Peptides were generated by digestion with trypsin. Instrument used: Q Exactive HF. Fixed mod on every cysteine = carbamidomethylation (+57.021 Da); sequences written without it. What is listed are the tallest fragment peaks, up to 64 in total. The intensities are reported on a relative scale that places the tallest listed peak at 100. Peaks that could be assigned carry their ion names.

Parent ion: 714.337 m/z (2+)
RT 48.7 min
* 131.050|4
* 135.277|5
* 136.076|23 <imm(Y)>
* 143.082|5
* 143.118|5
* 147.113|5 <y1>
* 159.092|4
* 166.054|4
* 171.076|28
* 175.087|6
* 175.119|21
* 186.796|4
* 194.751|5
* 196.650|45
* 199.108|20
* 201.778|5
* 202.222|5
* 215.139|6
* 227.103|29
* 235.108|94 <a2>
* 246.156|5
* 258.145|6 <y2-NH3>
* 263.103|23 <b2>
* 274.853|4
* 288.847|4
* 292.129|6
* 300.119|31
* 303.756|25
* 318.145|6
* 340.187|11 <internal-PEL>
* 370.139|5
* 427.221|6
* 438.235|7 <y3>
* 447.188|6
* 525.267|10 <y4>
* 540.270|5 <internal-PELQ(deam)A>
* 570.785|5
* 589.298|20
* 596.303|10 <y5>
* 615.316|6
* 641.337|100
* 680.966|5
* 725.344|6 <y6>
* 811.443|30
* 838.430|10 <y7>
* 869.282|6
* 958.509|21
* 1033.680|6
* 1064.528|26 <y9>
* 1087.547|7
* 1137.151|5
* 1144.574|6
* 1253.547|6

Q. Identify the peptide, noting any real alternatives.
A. DFTPELQ(deam)ASYQK
ID confidence: 99%

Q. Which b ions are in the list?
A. b2.

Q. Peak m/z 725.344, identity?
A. Peak m/z 725.344 -> y6: the last 6 residues (QASYQK), charge 1+.

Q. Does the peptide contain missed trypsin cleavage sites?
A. No, none.

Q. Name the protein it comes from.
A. Hemoglobin subunit beta (HBB, P02062), residues 121 to 132.